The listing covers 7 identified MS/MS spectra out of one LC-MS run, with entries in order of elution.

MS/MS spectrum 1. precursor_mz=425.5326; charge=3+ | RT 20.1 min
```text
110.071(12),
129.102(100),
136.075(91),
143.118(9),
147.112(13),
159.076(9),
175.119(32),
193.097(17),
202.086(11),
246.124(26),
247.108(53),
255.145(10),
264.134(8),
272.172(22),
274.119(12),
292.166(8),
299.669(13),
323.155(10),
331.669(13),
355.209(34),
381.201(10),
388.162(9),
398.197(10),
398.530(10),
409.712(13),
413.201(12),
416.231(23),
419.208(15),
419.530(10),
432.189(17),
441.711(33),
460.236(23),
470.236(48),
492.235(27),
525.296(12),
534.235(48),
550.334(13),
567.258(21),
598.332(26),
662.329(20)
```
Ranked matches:
1. QYTGYKDM[Oxidation]PR | confident, 99%
Precursor mass error: -0.1 ppm
Intensity explained: 63%
Bonds covered: 8 of 9
Precursor neutral mass: 1273.576 Da
Marked peaks:
Y immonium	136.075
int(TG)	159.076
y(1)+	175.119
y(2)-NH3+	255.145
a(2)+	264.134
y(2)+	272.172
b(2)-H2O+	274.119
int(YK)	292.166
y(5)-CH4SO++	299.669
y(5)-NH3++	323.155
y(5)++	331.669
y(3)-CH4SO+	355.209
y(6)-CH4SO++	381.201
y(7)-CH4SO++	409.712
y(6)++	413.201
y(3)+	419.208
precursor-H2O+++	419.530
b(4)-H2O+	432.189
y(7)++	441.711
y(8)-CH4SO++	460.236
y(4)-CH4SO+	470.236
y(8)++	492.235
y(4)+	534.235
y(5)-CH4SO+	598.332
y(5)+	662.329

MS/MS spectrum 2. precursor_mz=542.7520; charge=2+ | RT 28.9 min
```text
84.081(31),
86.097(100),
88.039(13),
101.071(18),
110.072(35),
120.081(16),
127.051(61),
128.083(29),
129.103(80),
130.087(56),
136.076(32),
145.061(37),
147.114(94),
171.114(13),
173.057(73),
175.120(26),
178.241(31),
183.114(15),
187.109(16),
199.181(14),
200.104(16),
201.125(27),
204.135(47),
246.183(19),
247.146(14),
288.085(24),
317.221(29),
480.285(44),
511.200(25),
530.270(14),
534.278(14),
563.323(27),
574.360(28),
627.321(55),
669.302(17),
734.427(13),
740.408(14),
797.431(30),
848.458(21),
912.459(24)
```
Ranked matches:
1. GDDGLM[Oxidation]YAVK | confident, 99%
Precursor mass error: -1.1 ppm
Intensity explained: 63%
Bonds covered: 8 of 9
Precursor neutral mass: 1083.489 Da
Marked peaks:
K-NH3 immonium	84.081
L/I immonium	86.097
D immonium	88.039
y(1)-H2O+	129.103
y(1)-NH3+	130.087
Y immonium	136.076
a(2)+	145.061
y(1)+	147.114
int(GL)	171.114
b(2)+	173.057
y(2)+	246.183
b(3)+	288.085
y(3)+	317.221
y(4)+	480.285
y(5)-CH4SO+	563.323
y(5)+	627.321
y(6)+	740.408
y(7)+	797.431
y(8)-CH4SO+	848.458
y(8)+	912.459

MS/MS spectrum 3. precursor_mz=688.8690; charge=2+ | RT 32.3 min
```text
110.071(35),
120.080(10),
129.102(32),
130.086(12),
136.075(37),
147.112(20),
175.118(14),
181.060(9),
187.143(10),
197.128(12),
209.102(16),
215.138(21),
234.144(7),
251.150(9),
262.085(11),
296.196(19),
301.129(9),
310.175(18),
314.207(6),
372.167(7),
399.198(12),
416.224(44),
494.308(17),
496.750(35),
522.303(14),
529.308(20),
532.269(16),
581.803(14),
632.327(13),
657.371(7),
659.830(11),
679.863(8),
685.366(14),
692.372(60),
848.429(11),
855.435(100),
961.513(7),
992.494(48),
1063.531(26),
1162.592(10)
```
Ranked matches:
1. LTVAHYYIPSGR | confident, 99%
Precursor mass error: -1.0 ppm
Intensity explained: 82%
Bonds covered: 9 of 11
Precursor neutral mass: 1375.723 Da
Marked peaks:
H immonium	110.071
Y immonium	136.075
y(1)+	175.118
a(2)+	187.143
b(2)-H2O+	197.128
int(AH)	209.102
b(2)+	215.138
b(3)-H2O+	296.196
int(HY)	301.129
b(3)+	314.207
int(AHY)	372.167
y(4)-NH3+	399.198
y(4)+	416.224
a(5)+	494.308
y(8)++	496.750
b(5)+	522.303
y(5)+	529.308
y(9)++	532.269
y(10)++	581.803
y(11)++	632.327
a(6)+	657.371
precursor-H2O++	679.863
b(6)+	685.366
y(6)+	692.372
b(7)+	848.429
y(7)+	855.435
b(8)+	961.513
y(8)+	992.494
y(9)+	1063.531
y(10)+	1162.592

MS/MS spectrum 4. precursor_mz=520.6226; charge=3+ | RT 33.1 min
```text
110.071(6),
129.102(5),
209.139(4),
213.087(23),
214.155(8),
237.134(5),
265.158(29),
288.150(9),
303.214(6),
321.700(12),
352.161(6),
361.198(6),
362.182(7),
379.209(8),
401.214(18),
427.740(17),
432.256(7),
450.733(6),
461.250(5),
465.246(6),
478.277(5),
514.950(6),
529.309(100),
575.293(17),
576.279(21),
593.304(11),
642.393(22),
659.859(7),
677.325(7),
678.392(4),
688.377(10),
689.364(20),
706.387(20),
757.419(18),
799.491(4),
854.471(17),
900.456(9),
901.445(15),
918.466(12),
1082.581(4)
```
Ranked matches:
1. QIHVDLPDLPERK | confident, 99%
Precursor mass error: -0.5 ppm
Intensity explained: 94%
Bonds covered: 10 of 12
Precursor neutral mass: 1558.846 Da
Marked peaks:
H immonium	110.071
y(1)-H2O+	129.102
int(HV-CO)	209.139
int(PD)	213.087
a(2)+	214.155
int(HV)	237.134
y(4)++	265.158
b(5)-H2O++	288.150
y(2)+	303.214
y(5)++	321.700
int(HVD)	352.161
b(3)-H2O+	361.198
b(3)-NH3+	362.182
b(3)+	379.209
y(7)++	427.740
y(3)+	432.256
b(8)-H2O++	450.733
b(4)-NH3+	461.250
int(IHVD)	465.246
b(4)+	478.277
precursor-NH3+++	514.950
y(4)+	529.309
b(5)-H2O+	575.293
b(5)-NH3+	576.279
b(5)+	593.304
y(5)+	642.393
y(11)++	659.859
a(6)+	678.392
b(6)-H2O+	688.377
b(6)-NH3+	689.364
b(6)+	706.387
y(6)+	757.419
y(7)+	854.471
b(8)-H2O+	900.456
b(8)-NH3+	901.445
b(8)+	918.466
y(9)+	1082.581

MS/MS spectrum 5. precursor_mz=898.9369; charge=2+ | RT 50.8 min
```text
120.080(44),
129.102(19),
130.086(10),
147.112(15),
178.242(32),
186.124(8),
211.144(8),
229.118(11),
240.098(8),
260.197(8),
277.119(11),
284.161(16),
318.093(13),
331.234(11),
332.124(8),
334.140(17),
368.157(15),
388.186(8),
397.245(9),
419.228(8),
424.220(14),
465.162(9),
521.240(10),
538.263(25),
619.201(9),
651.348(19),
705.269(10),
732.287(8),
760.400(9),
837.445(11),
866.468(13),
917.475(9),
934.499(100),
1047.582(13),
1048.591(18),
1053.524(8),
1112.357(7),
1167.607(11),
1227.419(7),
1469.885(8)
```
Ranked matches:
1. GDFSDDLLPSVINNYK | fairly confident, 90%
Precursor mass error: -2.0 ppm
Intensity explained: 62%
Bonds covered: 7 of 15
Precursor neutral mass: 1795.859 Da
Marked peaks:
F immonium	120.080
y(1)-H2O+	129.102
y(1)-NH3+	130.086
y(1)+	147.112
int(LP)	211.144
int(DL)	229.118
int(PSV)	284.161
int(SDD)	318.093
int(LPSV)	397.245
y(3)+	424.220
int(DFSD)	465.162
y(4)-NH3+	521.240
y(4)+	538.263
b(6)-H2O+	619.201
y(5)+	651.348
b(7)-H2O+	732.287
y(7)+	837.445
y(8)-NH3+	917.475
y(8)+	934.499
y(9)+	1047.582

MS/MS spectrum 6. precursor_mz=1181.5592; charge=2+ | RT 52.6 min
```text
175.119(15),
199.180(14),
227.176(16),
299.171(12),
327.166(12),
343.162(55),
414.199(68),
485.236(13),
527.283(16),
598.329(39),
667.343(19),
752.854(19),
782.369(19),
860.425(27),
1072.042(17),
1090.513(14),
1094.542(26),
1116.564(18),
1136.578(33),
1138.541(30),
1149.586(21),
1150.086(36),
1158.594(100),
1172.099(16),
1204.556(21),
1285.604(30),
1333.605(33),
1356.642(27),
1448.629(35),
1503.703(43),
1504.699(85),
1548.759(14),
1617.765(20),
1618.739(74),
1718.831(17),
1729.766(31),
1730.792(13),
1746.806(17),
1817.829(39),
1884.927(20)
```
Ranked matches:
1. SGVM[Oxidation]SPGLNFAFGAIDDSYIER | fairly confident, 90%
Precursor mass error: +3.9 ppm
Intensity explained: 26%
Bonds covered: 9 of 21
Precursor neutral mass: 2361.104 Da
Marked peaks:
y(1)+	175.119
b(4)-CH4SO+	327.166
b(5)-CH4SO+	414.199
y(5)+	667.343
y(6)+	782.369
y(10)+	1138.541
y(11)+	1285.604
y(12)+	1356.642
y(13)+	1503.703
y(14)+	1617.765
y(17)+	1884.927

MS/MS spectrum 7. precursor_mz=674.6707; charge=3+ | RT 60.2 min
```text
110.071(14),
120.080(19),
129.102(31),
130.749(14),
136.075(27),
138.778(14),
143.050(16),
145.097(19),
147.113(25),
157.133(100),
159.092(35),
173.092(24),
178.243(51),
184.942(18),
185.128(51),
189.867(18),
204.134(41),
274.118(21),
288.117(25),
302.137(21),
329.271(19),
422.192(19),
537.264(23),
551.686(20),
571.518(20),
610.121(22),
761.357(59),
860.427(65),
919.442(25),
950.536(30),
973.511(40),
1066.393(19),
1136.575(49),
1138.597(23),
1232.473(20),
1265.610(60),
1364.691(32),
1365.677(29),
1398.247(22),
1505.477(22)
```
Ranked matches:
1. IATADWVEYIVSHFADGK | confident, 99%
Precursor mass error: +0.4 ppm
Intensity explained: 65%
Bonds covered: 10 of 17
Precursor neutral mass: 2020.990 Da
Marked peaks:
H immonium	110.071
F immonium	120.080
y(1)-H2O+	129.102
Y immonium	136.075
int(AT-CO)	145.097
y(1)+	147.113
a(2)+	157.133
W immonium	159.092
int(AT)	173.092
b(2)+	185.128
y(2)+	204.134
int(TAD)	288.117
y(3)-NH3+	302.137
y(5)+	537.264
y(7)+	761.357
y(8)+	860.427
y(16)++	919.442
y(9)+	973.511
y(10)+	1136.575
y(11)+	1265.610
y(12)+	1364.691

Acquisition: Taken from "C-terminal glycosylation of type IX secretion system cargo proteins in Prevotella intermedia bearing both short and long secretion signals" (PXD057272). Biological source: Prevotella intermedia ATCC 25611 = DSM 20706. Experimental condition: strain: ATCC 25611; medium: brain-heart infusion and tryptic soy broth with hemin, vitamin K and cysteine; time: 24 h growth. Enzymatic digestion was performed using trypsin. Instrument of acquisition: Orbitrap Fusion Lumos.